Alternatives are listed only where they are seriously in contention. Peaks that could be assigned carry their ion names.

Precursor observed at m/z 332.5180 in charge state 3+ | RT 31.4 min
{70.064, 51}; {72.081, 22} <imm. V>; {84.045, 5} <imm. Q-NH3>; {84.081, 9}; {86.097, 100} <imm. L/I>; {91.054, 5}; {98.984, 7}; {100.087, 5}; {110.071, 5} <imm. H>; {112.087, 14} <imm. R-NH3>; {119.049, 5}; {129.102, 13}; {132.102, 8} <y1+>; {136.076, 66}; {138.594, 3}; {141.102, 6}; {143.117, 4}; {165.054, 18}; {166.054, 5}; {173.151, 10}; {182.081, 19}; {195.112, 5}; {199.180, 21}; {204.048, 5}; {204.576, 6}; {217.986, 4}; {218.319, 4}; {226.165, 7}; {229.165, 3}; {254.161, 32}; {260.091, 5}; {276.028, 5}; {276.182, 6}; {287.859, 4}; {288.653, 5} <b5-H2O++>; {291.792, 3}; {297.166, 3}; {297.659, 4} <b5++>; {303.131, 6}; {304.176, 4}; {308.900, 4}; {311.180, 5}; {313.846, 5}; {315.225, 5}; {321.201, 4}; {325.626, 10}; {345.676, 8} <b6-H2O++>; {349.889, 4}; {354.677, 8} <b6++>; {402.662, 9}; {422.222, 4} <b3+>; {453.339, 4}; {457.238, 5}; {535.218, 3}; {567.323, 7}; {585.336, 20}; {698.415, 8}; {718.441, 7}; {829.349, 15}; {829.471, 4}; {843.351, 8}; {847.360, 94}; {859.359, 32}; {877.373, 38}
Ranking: {"RQHATNVGI": "medium"}
Neutral mass: 994.532 Da

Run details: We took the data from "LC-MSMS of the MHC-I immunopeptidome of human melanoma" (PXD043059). The sample originates from Homo sapiens. Experimental condition: extract: MHC class I immunoprecipitated peptides. Was there a digestion step? No, the peptides were measured without protease treatment. Instrument: orbitrap.